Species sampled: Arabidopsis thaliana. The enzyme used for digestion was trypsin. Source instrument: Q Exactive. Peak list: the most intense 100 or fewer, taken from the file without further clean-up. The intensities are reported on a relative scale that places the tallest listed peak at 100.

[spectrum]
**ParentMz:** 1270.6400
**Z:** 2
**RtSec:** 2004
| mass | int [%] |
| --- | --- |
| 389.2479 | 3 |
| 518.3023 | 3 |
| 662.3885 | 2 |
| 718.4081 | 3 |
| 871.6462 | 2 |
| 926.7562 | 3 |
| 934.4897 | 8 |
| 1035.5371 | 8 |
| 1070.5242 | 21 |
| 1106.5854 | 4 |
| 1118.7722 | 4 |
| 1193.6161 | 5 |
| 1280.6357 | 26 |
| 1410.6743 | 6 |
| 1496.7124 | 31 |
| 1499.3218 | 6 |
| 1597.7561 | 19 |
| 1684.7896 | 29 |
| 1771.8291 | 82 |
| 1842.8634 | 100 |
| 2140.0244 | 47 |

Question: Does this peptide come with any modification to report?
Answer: No, nothing to report.

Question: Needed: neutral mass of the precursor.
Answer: Evaluating 2 × (m/z − 1.00728) gives 2539.265 Da.

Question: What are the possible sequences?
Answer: VLTSPSIASSTSESSATSETVETLR
Confidence in the match: firm
Next best: n/a

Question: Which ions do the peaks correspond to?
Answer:
389.25	y3 +TLR
518.30	y4 +E
718.41	y6 +TV
934.49	y8 +SE
1035.54	y9 +T
1106.59	y10 +A
1193.62	y11 +S
1280.64	y12 +S
1496.71	y14 +SE
1597.76	y15 +T
1684.79	y16 +S
1771.83	y17 +S
1842.86	y18 +A
2140.02	y21 +PSI
1070.52	y21²⁺